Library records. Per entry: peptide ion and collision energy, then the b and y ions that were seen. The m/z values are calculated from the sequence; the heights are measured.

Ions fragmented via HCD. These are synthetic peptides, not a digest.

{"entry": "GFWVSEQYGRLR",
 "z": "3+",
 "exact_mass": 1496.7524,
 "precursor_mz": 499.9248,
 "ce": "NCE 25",
 "ions": [[647.3386,1.00,"y10++"],[554.2989,0.67,"y9++"],[504.7647,0.58,"y8++"],[391.1765,0.08,"b3+"],[205.0972,0.07,"b2+"],[461.2487,0.04,"y7++"],[396.7274,0.03,"y6++"],[490.2449,0.01,"b4+"]]}

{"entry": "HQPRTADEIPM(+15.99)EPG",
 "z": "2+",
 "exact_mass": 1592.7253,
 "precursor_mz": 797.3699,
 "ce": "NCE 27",
 "ions": [[1048.5171,1.00,"b9+"],[711.3275,0.69,"b12++"],[546.2228,0.65,"y5+"],[266.1248,0.32,"b2+"],[173.0921,0.31,"y2+"],[935.4330,0.27,"b8+"],[1328.6151,0.25,"y12+"],[646.8062,0.16,"b11++"],[1421.6478,0.15,"b12+"],[806.3904,0.10,"b7+"],[1292.6052,0.08,"b11+"],[573.2885,0.07,"b10++"],[524.7621,0.05,"b9++"],[468.2201,0.04,"b8++"],[302.1347,0.03,"y3+"],[759.8539,0.03,"b13++"],[788.3495,0.03,"y7+"],[449.1701,0.02,"y4+"],[659.3069,0.02,"y6+"],[691.3634,0.02,"b6+"]]}

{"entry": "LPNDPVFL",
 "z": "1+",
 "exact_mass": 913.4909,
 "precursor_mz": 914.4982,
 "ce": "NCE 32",
 "ions": [[440.2140,1.00,"b4+"],[636.3351,0.43,"b6+"],[475.2915,0.41,"y4+"],[279.1703,0.33,"y2+"],[801.4141,0.30,"y7+"],[783.4036,0.16,"b7+"],[211.1441,0.15,"b2+"],[537.2667,0.11,"b5+"],[325.1870,0.09,"b3+"],[590.3184,0.05,"y5+"]]}

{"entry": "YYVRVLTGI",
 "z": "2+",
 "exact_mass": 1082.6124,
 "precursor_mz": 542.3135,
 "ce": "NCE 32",
 "ions": [[757.4930,1.00,"y7+"],[794.4559,0.44,"b6+"],[920.5564,0.44,"y8+"],[189.1234,0.42,"y2+"],[132.1019,0.37,"y1+"],[952.5251,0.36,"b8+"],[895.5036,0.31,"b7+"],[658.4246,0.22,"y6+"],[681.3719,0.16,"b5+"],[327.1339,0.15,"b2+"],[290.1711,0.14,"y3+"],[582.3035,0.14,"b4+"],[291.6554,0.03,"b4++"]]}

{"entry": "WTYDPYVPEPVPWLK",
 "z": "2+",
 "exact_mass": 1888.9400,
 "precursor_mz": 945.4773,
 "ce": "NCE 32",
 "ions": [[543.3289,1.00,"y4+"],[965.5455,0.88,"y8+"],[1324.7300,0.38,"y11+"],[739.4501,0.36,"y6+"],[288.1343,0.29,"b2+"],[566.2245,0.16,"b4+"],[1064.6139,0.12,"y9+"],[260.1969,0.08,"y2+"],[925.4091,0.08,"b7+"],[1439.7570,0.06,"y12+"],[1227.6772,0.05,"y10+"],[1602.8203,0.05,"y13+"],[446.2762,0.04,"y3+"],[826.3406,0.04,"b6+"],[451.1976,0.02,"b3+"],[483.2764,0.02,"y8++"],[663.2773,0.02,"b5+"],[868.4927,0.02,"y7+"],[532.8106,0.01,"y9++"],[642.3973,0.01,"y5+"],[662.8687,0.01,"y11++"]]}

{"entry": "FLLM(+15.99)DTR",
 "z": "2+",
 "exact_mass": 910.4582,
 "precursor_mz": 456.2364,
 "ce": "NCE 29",
 "ions": [[651.3130,1.00,"y5+"],[276.1666,0.58,"y2+"],[538.2290,0.40,"y4+"],[261.1598,0.36,"b2+"],[764.3971,0.17,"y6+"],[326.1602,0.16,"y5++"],[391.1936,0.11,"y3+"],[382.7022,0.07,"y6++"],[175.1190,0.03,"y1+"],[374.2438,0.03,"b3+"],[269.6181,0.02,"y4++"],[636.3062,0.01,"b5+"]]}

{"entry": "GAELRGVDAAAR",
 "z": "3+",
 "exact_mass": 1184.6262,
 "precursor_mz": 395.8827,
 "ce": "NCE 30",
 "ions": [[529.2911,1.00,"y10++"],[464.7698,0.66,"y9++"],[388.2303,0.31,"y4+"],[503.2572,0.21,"y5+"],[317.1932,0.18,"y3+"],[129.0659,0.16,"b2+"],[175.1190,0.13,"y1+"],[408.2278,0.10,"y8++"],[659.3471,0.09,"y7+"],[246.1561,0.07,"y2+"],[798.4105,0.06,"b8+"],[584.3151,0.03,"b6+"],[683.3835,0.03,"b7+"],[258.1085,0.02,"b3+"],[399.7089,0.02,"b8++"],[564.8096,0.02,"y11++"],[602.3256,0.02,"y6+"]]}

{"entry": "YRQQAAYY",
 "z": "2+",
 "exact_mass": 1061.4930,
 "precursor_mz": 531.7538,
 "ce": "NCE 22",
 "ions": [[718.3631,1.00,"b6+"],[881.4265,0.77,"b7+"],[182.0812,0.54,"y1+"],[345.1445,0.52,"y2+"],[441.2169,0.20,"b7++"],[647.3260,0.14,"b5+"],[359.6852,0.13,"b6++"],[576.2889,0.06,"b4+"],[324.1666,0.04,"b5++"],[416.1816,0.03,"y3+"],[320.1717,0.02,"b2+"],[448.2303,0.02,"b3+"],[487.2187,0.02,"y4+"],[899.4370,0.01,"y7+"]]}

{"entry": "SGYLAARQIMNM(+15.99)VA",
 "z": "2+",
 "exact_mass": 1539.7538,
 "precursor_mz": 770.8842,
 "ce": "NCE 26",
 "ions": [[676.8261,1.00,"b12++"],[603.3084,0.31,"b11++"],[960.5261,0.25,"b9+"],[1091.5667,0.23,"b10+"],[308.1241,0.12,"b3+"],[726.3604,0.12,"b13++"],[450.2017,0.11,"y4+"],[336.1588,0.10,"y3+"],[847.4421,0.08,"b8+"],[1205.6095,0.08,"b11+"],[581.2422,0.07,"y5+"],[1352.6449,0.06,"b12+"],[189.1234,0.05,"y2+"],[421.2082,0.05,"b4+"],[546.2869,0.05,"b10++"]]}

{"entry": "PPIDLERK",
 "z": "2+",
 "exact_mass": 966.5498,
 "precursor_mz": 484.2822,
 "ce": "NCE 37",
 "ions": [[870.5043,1.00,"y7+"],[660.3675,0.91,"y5+"],[773.4516,0.59,"y6+"],[435.7558,0.47,"y7++"],[545.3406,0.47,"y4+"],[303.2139,0.12,"y2+"],[423.2238,0.07,"b4+"],[195.1128,0.06,"b2+"],[387.2294,0.06,"y6++"],[432.2565,0.06,"y3+"],[147.1128,0.04,"y1+"],[308.1969,0.02,"b3+"],[411.2294,0.01,"b7++"]]}

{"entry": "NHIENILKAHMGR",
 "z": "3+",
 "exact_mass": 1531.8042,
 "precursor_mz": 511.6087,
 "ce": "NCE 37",
 "ions": [[571.2769,1.00,"y5+"],[175.1190,0.95,"y1+"],[699.3719,0.83,"y6+"],[252.1091,0.69,"b2+"],[721.3628,0.53,"b6+"],[500.2398,0.49,"y4+"],[608.2787,0.39,"b5+"],[812.4559,0.37,"y7+"],[365.1932,0.31,"b3+"],[494.2358,0.21,"b4+"],[350.1896,0.20,"y6++"],[363.1809,0.20,"y3+"],[1039.5829,0.17,"y9+"],[250.6236,0.15,"y4++"],[834.4468,0.12,"b7+"]]}

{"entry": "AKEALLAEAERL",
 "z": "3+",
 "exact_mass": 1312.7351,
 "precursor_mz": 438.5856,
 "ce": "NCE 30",
 "ions": [[488.2827,1.00,"y4+"],[617.3253,0.90,"y5+"],[688.3624,0.73,"y6+"],[513.3031,0.60,"b5+"],[626.3872,0.33,"b6+"],[417.2456,0.27,"y3+"],[288.2030,0.16,"y2+"],[400.2191,0.13,"b4+"],[697.4243,0.12,"b7+"],[200.1394,0.07,"b2+"],[329.1819,0.05,"b3+"],[801.4465,0.05,"y7+"],[244.6450,0.04,"y4++"],[344.6848,0.04,"y6++"],[132.1019,0.03,"y1+"],[313.6972,0.03,"b6++"],[401.2269,0.03,"y7++"],[257.1552,0.02,"b5++"],[826.4669,0.02,"b8+"]]}

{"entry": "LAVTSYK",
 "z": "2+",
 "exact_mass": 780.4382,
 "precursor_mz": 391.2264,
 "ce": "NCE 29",
 "ions": [[597.3243,1.00,"y5+"],[668.3614,1.00,"y6+"],[498.2558,0.60,"y4+"],[185.1284,0.53,"b2+"],[397.2082,0.37,"y3+"],[310.1761,0.27,"y2+"],[147.1128,0.23,"y1+"],[284.1969,0.01,"b3+"],[299.1658,0.01,"y5++"]]}

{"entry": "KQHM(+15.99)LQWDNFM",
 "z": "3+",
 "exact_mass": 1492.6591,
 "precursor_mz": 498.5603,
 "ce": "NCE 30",
 "ions": [[599.2771,1.00,"b9++"],[150.0583,0.88,"y1+"],[542.2557,0.38,"b8++"],[672.8113,0.27,"b10++"],[297.1267,0.15,"y2+"],[391.7025,0.15,"b6++"],[484.7422,0.14,"b7++"],[782.3978,0.11,"b6+"],[654.3392,0.08,"b5+"],[394.2197,0.06,"b3+"],[541.2551,0.05,"b4+"],[327.6732,0.04,"b5++"],[1197.5470,0.03,"b9+"],[257.1608,0.02,"b2+"],[271.1312,0.02,"b4++"],[1083.5040,0.02,"b8+"]]}